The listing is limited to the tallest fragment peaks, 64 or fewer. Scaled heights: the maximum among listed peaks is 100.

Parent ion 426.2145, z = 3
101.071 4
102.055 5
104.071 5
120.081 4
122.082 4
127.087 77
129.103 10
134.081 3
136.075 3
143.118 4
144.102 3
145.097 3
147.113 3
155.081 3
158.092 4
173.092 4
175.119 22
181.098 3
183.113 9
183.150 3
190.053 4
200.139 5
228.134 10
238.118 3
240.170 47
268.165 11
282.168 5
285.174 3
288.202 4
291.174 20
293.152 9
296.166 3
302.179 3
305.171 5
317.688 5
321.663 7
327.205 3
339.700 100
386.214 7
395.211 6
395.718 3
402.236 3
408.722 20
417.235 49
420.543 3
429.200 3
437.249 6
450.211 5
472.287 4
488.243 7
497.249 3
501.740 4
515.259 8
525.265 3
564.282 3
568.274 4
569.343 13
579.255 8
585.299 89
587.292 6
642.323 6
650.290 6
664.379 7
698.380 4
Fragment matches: 175.119 y1 +R, 450.211 y3 +QM[Oxidation], 579.255 y4 +E, 650.290 y5 +A, 525.265 y9(2+), 228.134 b2 +QV, 327.205 b3 +V, 698.380 b7, 158.092 y1-17, 386.214 y3-64, 515.259 y4-64, 437.249 b4-18, 101.071 a1, 200.139 a2, 420.543 parent-17(3+), 102.055 E immonium
Best match: QVVQATAEQM[Oxidation]R
ID confidence: fairly high, 90%
Molecular formula: C51H89N17O19S
Monoisotopic mass: 1275.6241 Da
Precursor error: -1.9 ppm
Explained intensity: 15%
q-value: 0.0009
Measured neutral mass: 1275.622 Da
Residues the ladder does not order: Q1-V2, Q4-T6, Q9-M10

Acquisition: Sample: Homo sapiens. The study maps RNA-binding proteins (the RBPome) of primary T helper cells by UV crosslinking followed by oligo-dT RNA interactome capture and orthogonal organic phase separation. This human RNA interactome capture subset compares UV-crosslinked with non-crosslinked CD4+ T cell blasts cultured under TH0 conditions from separate donors, plus one induced regulatory T cell sample. Recorded for this sample: material: CD4+ T helper cells (TH0 culture); treatment: UV crosslinking; extract: oligo-dT RNA interactome capture eluate, RNase treated. Protease used: trypsin. Fragmentation by HCD; spectra measured on Q Exactive HF.